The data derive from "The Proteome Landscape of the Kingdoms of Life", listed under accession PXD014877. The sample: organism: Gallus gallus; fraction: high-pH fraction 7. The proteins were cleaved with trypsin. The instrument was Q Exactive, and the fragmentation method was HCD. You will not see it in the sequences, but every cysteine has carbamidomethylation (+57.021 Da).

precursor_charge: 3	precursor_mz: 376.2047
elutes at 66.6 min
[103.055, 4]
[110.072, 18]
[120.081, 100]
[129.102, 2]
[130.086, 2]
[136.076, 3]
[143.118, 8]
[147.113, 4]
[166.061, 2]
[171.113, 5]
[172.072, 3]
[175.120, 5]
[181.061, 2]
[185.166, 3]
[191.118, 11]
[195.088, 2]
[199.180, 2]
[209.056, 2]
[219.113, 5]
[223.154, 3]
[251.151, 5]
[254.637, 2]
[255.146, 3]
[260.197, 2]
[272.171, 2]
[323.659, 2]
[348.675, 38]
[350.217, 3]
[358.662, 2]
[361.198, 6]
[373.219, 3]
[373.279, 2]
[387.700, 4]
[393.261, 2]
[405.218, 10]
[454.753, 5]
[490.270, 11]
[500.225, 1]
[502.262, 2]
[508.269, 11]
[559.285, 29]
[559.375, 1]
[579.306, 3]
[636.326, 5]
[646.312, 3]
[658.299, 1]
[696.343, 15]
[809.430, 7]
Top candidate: FAVLHGETPR (confident)
Modifications: none | Error: -0.7 ppm | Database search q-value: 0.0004 | Organism: Gallus gallus | Precursor neutral mass: 1125.592 Da | Order taken from the database: none
Fragment annotation: 175.120 y1; 272.171 y2; 373.219 y3; 502.262 y4; 559.285 y5; 696.343 y6; 348.675 y6++; 809.430 y7; 405.218 y7++; 454.753 y8++; 490.270 y9++; 219.113 b2; 255.146 y2-NH3; 191.118 a2; 143.118 internal AV-CO; 171.113 internal AV; 195.088 internal HG; 223.154 internal LH-CO; 251.151 internal LH; 350.217 internal VLH; 110.072 imm(H); 120.081 imm(F)